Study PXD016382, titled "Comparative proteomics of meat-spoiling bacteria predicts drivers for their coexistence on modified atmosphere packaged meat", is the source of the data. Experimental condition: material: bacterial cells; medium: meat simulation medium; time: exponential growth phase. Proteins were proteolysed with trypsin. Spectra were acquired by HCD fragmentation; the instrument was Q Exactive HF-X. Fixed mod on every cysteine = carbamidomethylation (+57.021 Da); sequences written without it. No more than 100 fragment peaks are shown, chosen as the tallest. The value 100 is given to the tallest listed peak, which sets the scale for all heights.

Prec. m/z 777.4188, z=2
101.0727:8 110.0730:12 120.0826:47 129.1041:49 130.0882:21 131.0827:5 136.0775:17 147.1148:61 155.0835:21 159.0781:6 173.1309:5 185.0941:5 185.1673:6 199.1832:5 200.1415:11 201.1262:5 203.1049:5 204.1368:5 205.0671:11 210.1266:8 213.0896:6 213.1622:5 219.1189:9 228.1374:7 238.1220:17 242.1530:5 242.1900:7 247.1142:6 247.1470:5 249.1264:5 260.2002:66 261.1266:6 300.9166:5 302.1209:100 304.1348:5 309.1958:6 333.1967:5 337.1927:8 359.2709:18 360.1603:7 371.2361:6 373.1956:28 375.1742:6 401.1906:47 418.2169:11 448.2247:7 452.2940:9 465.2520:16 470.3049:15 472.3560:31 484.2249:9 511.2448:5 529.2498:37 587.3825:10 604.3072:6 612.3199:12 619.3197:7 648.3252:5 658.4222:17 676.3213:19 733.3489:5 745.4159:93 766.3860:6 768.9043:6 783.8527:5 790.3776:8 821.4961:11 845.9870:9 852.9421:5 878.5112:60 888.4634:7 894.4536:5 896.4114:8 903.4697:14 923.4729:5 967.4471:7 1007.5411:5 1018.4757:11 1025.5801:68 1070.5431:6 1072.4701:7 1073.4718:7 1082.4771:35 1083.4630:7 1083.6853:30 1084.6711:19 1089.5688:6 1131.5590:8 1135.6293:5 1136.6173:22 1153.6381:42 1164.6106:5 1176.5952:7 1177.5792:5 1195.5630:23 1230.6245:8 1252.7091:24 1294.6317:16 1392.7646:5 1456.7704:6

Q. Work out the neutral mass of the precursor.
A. Neutral mass: 1552.823 Da; formula: (m/z − 1.00728) × 2.

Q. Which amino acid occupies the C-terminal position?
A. Lysine [K].

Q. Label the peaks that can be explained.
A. y(1) (147.1148), y(2) (260.2002), y(3) (359.2709), y(4) (472.3560), y(5) (587.3825), y(6) (658.4222), y(8) (878.5112), y(9) (1025.5801), y(10) (1153.6381), y(11) (1252.7091), y(13) (1456.7704), b(2) (155.0835), b(3) (302.1209), b(4) (401.1906), b(5) (529.2498), b(6) (676.3213), b(7) (733.3489), b(8) (896.4114), b(9) (967.4471), b(10) (1082.4771), b(11) (1195.5630), b(12) (1294.6317), y(1)-H2O (129.1041), y(1)-NH3 (130.0882), y(2)-H2O (242.1900), y(10)-H2O (1135.6293), y(10)-NH3 (1136.6173), y(13)-CH4SO (1392.7646), b(3)-CH4SO (238.1220), b(4)-CH4SO (337.1927), b(5)-CH4SO (465.2520), b(5)-H2O (511.2448), b(6)-CH4SO (612.3199), b(10)-CH4SO (1018.4757), b(11)-CH4SO (1131.5590), b(12)-CH4SO (1230.6245), a(4) (373.1956), a(6) (648.3252), precursor-CH4SO^2 (745.4159), precursor-NH3^2 (768.9043), internal-LV-CO (185.1673), internal-VQ-CO (200.1415), internal-GM[Oxidation] (205.0671), internal-LV (213.1622), internal-M[Oxidation]V-CO (219.1189), internal-VQ (228.1374), internal-M[Oxidation]V (247.1142), internal-GM[Oxidation]V (304.1348), internal-M[Oxidation]VQ (375.1742), imm(Q) (101.0727), imm(F) (120.0826), imm(Y) (136.0775)

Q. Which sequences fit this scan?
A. {"PGM[Oxidation]VQFGYADLVIK": "very high"}

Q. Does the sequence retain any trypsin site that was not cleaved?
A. There are none.

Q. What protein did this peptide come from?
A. Aldehyde-alcohol dehydrogenase (adhE, A0AAW9JXB7, Carnobacterium maltaromaticum), residues 496 to 509.

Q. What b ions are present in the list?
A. b2, b3, b4, b5, b6, b7, b8, b9, b10, b11 and b12.